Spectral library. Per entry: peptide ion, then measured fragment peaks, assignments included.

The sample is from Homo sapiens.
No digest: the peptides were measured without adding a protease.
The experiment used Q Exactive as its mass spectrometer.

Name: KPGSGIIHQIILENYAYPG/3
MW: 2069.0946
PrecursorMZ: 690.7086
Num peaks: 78
120.077 19
129.102 9
133.086 10 b3-H2O^2+
136.062 12
136.076 54 immonium Y
143.079 3
152.057 14
166.052 3
166.087 13
169.086 4
173.078 2
173.092 100 y2
175.098 2
182.081 9
197.129 3
199.072 7
201.123 4
213.161 5
215.139 7
217.082 9
219.149 6
226.154 5 b2
227.103 4
229.118 5
233.130 4
244.136 28
245.132 1
247.144 4
253.967 4
263.105 3
299.143 40
299.174 4
313.152 6
317.153 45
330.060 4
336.156 8 y3
341.187 4
342.205 4
350.157 3
357.176 4 int(LEN)
358.164 4
374.227 7
401.244 4
412.224 4
429.236 17
442.202 5
446.196 7
459.763 5 b9^2+
460.213 4
478.236 5
485.260 42
502.304 5
531.282 6
541.271 12
551.797 5
558.276 8
559.280 21
573.350 2
595.272 48
600.251 5
625.782 4
631.293 53
673.350 5
693.907 12 b13^2+
694.420 7
742.415 5 b14-NH3^2+
749.455 11
764.316 6
790.451 6 b8
818.467 6
859.464 32 b16-NH3^2+
1031.597 27 b10
1127.205 6
1144.678 26 b11
1257.776 23 b12
1500.852 80 b14
1663.919 57 b15
1734.952 29 b16
Conf.: 0.99

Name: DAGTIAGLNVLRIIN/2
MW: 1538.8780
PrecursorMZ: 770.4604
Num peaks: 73
120.080 32
123.099 7
123.107 7
129.102 9
129.595 7
133.086 60
135.309 4
136.062 13
136.076 51
141.455 5
152.057 12
165.056 8
165.301 5
166.087 10
177.113 14
182.082 21
187.072 6 b2
197.129 9
199.133 20
211.146 11
212.103 6
229.119 7 y2-NH3
243.134 5
244.093 11 b3
262.072 10
269.114 15
279.097 15
283.131 8
295.166 9
296.124 20
299.135 8
311.174 7
325.189 8
327.130 35 b4-H2O
345.141 24 b4
408.223 8
409.209 8
411.189 9
412.218 10
436.219 6
440.215 22 b5-H2O
458.224 7 b5
492.349 7
492.429 23
515.333 13 y4
522.341 11
537.890 7
558.259 8
589.298 19
611.298 10
628.414 16 y5
650.340 8
717.067 10
727.484 9 y6
837.527 18
841.526 22 y7
851.483 12
933.418 15
950.441 18
954.607 13 y8
970.512 17
994.618 15 y9-NH3
1011.637 100 y9
1065.643 38 y10-NH3
1082.667 77 y10
1083.657 35
1181.679 16 b12
1196.745 12
1240.688 15
1266.750 14 a13
1284.761 18
1294.753 18 b13
1372.818 19
Conf.: 0.90

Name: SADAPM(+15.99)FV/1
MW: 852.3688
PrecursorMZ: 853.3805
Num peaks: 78
129.102 6
136.061 3
152.057 3
153.102 1
159.076 2 b2
175.119 1
181.097 1
242.113 7
242.186 3
245.095 28
255.144 3
260.124 16
262.121 2
265.156 1 y2
272.171 14
274.103 4 b3
295.110 1
327.202 5
328.164 1
345.140 3 b4
345.213 5
355.198 11
355.269 1
364.167 1
371.240 4
373.207 5
383.156 1
392.163 12 int(PM(+15.99)F)
410.173 1
412.191 4 y3
424.182 1 b5-H2O
431.158 2 int(DAPM(+15.99))
442.194 2 b5
445.245 11 y4-CH4SO
472.183 1
483.293 1
491.232 3 y4-H2O
493.392 1
501.303 4
507.216 1
509.242 100 y4
516.279 2 y5-CH4SO
525.228 1 b6-CH4SO
534.305 2
550.233 2
571.215 2 b6-H2O
580.280 8 y5
586.392 2
589.229 4 b6
596.376 10
614.388 19
619.254 1
621.334 3
647.247 1
666.866 13
667.368 6
672.295 2 b7-CH4SO
699.477 1
708.300 2 a7
709.461 2
718.296 3
723.412 3
723.911 3
727.470 12
735.377 9
736.293 3 b7
736.395 1
771.371 2
773.932 3
789.377 5 p-CH4SO
802.447 2
822.454 1
830.950 2
835.389 2
841.508 4
843.962 14
844.456 12
864.420 11
Conf.: 0.99

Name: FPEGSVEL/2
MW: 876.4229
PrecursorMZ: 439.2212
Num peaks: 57
120.079 41 immonium F
123.182 5
123.190 6
129.102 20
130.050 15
132.102 100 y1
136.062 16
136.076 20
166.087 9
176.094 6
187.144 5
197.129 30
199.108 11 int(PE-CO)
199.181 11
201.126 4
207.113 24
211.144 5
213.113 6
217.134 13 a2
226.120 6
227.083 5
227.103 22 int(PE)
227.177 8
229.117 7 int(VE)
235.119 11
243.134 69 y2-H2O
245.129 16 b2
284.124 48 int(PEG)
290.047 8
301.152 9
319.111 9
328.214 6
353.145 36
355.159 6
371.158 20 int(PEGS)
374.171 14 b3
412.010 8
424.218 11
431.191 15 b4
442.233 10
452.215 25
470.227 15 int(PEGSV)
490.233 11 a5
492.724 17
492.798 7
494.239 7
500.213 29 b5-H2O
518.223 32 b5
522.801 7
571.281 47
589.298 63 a6
599.277 58 b6-H2O
617.294 30 b6
711.317 10
718.340 15 a7
746.336 28 b7
902.763 10
Conf.: 0.98